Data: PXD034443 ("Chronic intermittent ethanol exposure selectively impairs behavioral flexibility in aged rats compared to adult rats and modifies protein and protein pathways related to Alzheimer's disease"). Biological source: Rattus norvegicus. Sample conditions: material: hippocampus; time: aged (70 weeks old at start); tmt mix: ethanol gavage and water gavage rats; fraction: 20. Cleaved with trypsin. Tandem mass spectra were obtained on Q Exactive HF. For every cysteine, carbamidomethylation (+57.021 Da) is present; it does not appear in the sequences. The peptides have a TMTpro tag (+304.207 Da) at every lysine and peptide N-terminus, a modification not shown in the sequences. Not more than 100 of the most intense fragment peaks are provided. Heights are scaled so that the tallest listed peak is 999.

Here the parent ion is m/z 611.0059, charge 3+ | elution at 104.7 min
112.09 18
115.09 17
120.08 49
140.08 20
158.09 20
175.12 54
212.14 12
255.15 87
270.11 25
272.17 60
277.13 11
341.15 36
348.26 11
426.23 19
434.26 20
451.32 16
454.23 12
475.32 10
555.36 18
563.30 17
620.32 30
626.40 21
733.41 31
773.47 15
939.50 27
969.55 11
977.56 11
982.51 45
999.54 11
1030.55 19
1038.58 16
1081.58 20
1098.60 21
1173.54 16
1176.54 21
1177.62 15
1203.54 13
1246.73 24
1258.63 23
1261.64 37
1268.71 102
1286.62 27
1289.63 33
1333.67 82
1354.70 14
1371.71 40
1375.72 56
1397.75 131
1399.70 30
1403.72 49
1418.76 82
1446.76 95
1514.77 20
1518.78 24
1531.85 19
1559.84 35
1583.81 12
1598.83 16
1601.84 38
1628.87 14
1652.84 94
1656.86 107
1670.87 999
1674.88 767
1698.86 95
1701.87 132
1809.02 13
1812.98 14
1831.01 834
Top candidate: no confident match
Neutral mass: 1829.996 Da